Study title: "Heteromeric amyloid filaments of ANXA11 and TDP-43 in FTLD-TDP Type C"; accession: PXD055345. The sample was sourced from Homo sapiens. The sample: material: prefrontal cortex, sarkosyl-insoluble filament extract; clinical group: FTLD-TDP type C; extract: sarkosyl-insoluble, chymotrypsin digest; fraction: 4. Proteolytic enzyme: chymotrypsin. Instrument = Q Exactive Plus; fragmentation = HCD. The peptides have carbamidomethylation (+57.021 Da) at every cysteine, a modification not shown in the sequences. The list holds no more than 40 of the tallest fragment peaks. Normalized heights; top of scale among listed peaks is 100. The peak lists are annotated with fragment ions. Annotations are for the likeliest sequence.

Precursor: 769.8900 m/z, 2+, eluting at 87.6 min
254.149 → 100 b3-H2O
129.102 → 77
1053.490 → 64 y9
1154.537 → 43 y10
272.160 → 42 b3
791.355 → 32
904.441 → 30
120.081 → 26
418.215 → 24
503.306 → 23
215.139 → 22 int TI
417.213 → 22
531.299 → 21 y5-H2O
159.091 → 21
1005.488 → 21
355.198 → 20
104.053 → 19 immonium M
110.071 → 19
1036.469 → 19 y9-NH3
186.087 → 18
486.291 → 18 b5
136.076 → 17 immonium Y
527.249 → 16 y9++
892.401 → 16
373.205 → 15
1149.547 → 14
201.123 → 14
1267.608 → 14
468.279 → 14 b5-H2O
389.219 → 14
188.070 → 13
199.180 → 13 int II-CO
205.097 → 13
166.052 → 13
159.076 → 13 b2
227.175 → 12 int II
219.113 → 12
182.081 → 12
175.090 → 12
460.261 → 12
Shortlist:
1. GTIITPDEYTGKIM (90%)
Theoretical neutral mass: 1537.7698 Da; Precursor mass error: -2.8 ppm; Backbone bonds with an ion: 4 of 13; Source protein: Translation factor GUF1, mitochondrial (GUF1, Q8N442); Precursor neutral mass: 1537.765 Da; Peptide ends: one end was not made by the enzyme; Stretches of unproven order: G1-T2, P6-M14